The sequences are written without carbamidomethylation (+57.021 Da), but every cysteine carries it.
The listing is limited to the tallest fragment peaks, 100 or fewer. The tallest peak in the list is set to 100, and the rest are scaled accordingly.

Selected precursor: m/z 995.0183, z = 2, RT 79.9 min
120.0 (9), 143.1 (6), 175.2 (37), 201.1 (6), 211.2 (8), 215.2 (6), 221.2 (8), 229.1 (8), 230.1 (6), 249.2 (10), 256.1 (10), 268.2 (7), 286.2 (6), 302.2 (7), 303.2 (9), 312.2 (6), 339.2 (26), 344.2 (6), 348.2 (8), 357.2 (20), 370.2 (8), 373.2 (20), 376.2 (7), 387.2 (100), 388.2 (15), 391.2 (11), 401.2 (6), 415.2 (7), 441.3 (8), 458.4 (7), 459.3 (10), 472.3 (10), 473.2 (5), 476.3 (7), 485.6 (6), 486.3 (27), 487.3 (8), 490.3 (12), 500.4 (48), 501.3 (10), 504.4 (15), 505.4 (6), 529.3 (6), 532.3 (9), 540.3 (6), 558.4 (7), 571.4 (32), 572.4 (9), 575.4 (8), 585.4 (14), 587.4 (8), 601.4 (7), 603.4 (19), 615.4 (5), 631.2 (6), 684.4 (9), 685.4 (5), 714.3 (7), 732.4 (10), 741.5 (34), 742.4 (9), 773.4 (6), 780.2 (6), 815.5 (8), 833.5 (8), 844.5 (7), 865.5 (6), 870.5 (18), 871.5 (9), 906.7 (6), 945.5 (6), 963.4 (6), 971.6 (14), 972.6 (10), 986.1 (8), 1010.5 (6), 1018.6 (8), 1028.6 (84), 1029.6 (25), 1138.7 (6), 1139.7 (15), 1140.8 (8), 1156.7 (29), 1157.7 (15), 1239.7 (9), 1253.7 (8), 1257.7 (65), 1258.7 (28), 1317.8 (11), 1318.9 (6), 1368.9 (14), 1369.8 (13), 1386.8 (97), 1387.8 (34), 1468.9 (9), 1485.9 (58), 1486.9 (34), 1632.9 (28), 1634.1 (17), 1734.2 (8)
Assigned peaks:
- y1 +R, 175.2
- y3 +PD, 387.2
- y4 +L, 500.4
- y5 +A, 571.4
- y6 +L, 684.4
- y7 +G, 741.5
- y8 +E, 870.5
- y9 +T, 971.6
- y10 +G, 1028.6
- y11 +Q, 1156.7
- y12 +T, 1257.7
- y13 +E, 1386.8
- y14 +V, 1485.9
- y15 +F, 1632.9
- b2 +AA, 143.1
- b3 +L, 256.1
- b4 +T, 357.2
- b5 +F, 504.4
- b6 +V, 603.4
- b7 +E, 732.4
- b8 +T, 833.5
- b10 +QG, 1018.6
- y3-17, 370.2
- y10-18, 1010.5
- y11-18, 1138.7
- y11-17, 1139.7
- y12-18, 1239.7
- y14-17, 1468.9
- b4-18, 339.2
- b6-18, 585.4
- b7-18, 714.3
- b8-18, 815.5
- a6, 575.4
- b5-18 or y9^2, 486.3
- prec-18^2, 986.1
- immonium F, 120.0
- y3 M+1, 388.2
- y4 M+1, 501.3
- b5 M+1, 505.4
- y5 M+1, 572.4
- y7 M+1, 742.4
- y8 M+1, 871.5
- y9 M+1, 972.6
- y10 M+1, 1029.6
- y11-17 M+1, 1140.8
- y11 M+1, 1157.7
- y12 M+1, 1258.7
- y13 M+1, 1387.8
- y14 M+1, 1486.9
- y15 M+1, 1634.1
Top hit: AALTFVETQGTEGLALPDR (99%)
Modified residues: none; Chemical formula: C87H141N23O30; Monoisotopic mass: 1988.0215 Da; Bonds covered: 16 of 18; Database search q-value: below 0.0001; Protein: Kinesin motor domain-containing protein (TGME49_267370, S8EYX5); Position in protein: 325-343; Protein's organism: Toxoplasma gondii; Neutral mass: 1988.022 Da; Residues the ladder does not order: P17-D18

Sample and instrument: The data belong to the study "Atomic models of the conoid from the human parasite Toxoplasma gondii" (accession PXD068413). Sample: Toxoplasma gondii. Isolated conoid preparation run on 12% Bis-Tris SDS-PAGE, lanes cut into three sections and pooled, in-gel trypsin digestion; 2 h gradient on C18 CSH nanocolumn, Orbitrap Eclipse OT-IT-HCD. Digested with trypsin. Analysis was carried out on Orbitrap Eclipse. Fragment m/z values are accurate only to about 0.5.